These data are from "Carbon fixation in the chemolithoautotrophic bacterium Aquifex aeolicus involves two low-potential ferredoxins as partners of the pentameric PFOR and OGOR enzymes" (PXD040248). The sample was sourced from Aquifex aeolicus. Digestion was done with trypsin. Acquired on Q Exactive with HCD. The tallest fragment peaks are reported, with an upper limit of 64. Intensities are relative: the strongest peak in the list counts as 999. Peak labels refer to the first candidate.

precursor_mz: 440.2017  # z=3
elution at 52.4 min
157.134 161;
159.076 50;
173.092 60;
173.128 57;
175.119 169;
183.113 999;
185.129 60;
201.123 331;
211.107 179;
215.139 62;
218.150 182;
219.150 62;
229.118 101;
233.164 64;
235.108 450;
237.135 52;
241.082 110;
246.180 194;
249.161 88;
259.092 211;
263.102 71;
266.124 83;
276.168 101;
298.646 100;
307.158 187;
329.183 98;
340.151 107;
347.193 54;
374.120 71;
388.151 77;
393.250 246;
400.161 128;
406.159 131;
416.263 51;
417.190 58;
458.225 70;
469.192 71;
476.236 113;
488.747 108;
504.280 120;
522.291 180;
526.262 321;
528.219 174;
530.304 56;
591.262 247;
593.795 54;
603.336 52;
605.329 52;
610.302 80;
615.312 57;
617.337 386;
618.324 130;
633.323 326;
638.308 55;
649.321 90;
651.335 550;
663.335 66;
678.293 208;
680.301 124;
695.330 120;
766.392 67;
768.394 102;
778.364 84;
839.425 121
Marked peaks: 218.150 y2 +AK, 347.193 y3 +E, 476.236 y4 +E, 591.262 y5 +D, 678.293 y6 +S, 263.102 b2 +DF, 400.161 b3 +H, 528.219 b4 +Q, 201.123 y2-17, 329.183 y3-18, 458.225 y4-18, 235.108 a2, 374.120 int DEE
Rank 1: DFHQLSDEEAK, 99%
PTMs: none; Elemental formula: C56H83N15O22; Explained intensity: 23%; Bond coverage: 8 of 10; Organism: Aquifex aeolicus; Residues whose order the peaks leave open: D1-F2, A10-K11